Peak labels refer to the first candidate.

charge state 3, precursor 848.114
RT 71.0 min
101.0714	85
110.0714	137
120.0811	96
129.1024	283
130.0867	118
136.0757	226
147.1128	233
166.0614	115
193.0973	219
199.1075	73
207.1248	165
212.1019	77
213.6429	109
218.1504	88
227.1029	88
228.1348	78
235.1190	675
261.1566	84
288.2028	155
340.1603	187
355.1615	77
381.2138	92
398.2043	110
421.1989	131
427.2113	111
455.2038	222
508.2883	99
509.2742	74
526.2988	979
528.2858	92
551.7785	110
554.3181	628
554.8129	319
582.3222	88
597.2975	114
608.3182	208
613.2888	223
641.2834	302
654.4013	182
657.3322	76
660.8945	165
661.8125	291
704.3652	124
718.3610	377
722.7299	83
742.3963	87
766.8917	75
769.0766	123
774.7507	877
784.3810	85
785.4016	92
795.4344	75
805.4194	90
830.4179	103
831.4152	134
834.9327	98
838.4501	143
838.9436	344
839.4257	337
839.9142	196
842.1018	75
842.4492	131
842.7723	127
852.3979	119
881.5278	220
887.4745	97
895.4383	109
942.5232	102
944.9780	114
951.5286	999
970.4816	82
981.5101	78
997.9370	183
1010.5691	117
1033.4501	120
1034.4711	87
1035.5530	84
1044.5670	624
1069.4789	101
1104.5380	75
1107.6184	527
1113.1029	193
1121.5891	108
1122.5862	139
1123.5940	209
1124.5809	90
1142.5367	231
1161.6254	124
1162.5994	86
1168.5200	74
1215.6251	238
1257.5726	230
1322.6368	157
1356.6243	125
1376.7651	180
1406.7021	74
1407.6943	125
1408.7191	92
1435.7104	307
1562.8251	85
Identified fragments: 951.5286: y_18++, 526.2988: y_5, 774.7507: y_21+++, 235.1190: internal PH, 554.3181: y_11++, 1044.5670: y_19++, 1107.6184: y_11, 718.3610: b_12++, 1435.7104: b_12, 641.2834: b_5, 661.8125: b_11++, 129.1024: y_1-H2O, 147.1128: y_1, 136.0757: immonium Y, 613.2888: a_5, 455.2038: b_4, 881.5278: y_9, 193.0973: a_2, 1113.1029: y_20++, 654.4013: y_6, 207.1248: internal PH-CO, 1322.6368: b_11, 110.0714: immonium H, 831.4152: b_14++, 842.4492: p-NH3+++, 421.1989: internal PHW, 1161.6254: y_21++, 130.0867: y_1-NH3, 1010.5691: y_10, 597.2975: b_10++, 944.9780: b_17++, 427.2113: a_4, 895.4383: b_16++, 942.5232: y_18-H2O++, 582.3222: internal PEGAVK, 227.1029: internal PE, 742.3963: y_20+++, 261.1566: y_2, 1035.5530: y_19-H2O++, 228.1348: internal GAV, 355.1615: internal PEGA, 766.8917: b_13++, 842.1018: p-H2O+++, 509.2742: y_5-NH3, 199.1075: internal PE-CO
Proposed peptide: GYPHWPARIDELPEGAVKPPANK [almost certain]
Modified residues: none
Calculated mass: 2541.3128 Da
Matched intensity: 61%
Bonds covered: 14 of 22
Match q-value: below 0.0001
Source protein: Hepatoma-derived growth factor-related protein 3 (Hdgfl3, Q9JMG7)

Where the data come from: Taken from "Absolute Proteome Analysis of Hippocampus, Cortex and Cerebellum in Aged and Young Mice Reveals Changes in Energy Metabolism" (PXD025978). The material is from Mus musculus. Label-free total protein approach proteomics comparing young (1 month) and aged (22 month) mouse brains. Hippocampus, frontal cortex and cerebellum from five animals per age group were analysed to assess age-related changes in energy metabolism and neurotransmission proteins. Sample conditions: strain: C57BL/10J; extract: SDS lysate, MED FASP LysC and trypsin digest. Enzyme used for proteolysis: trypsin. Instrument: Q Exactive HF, HCD.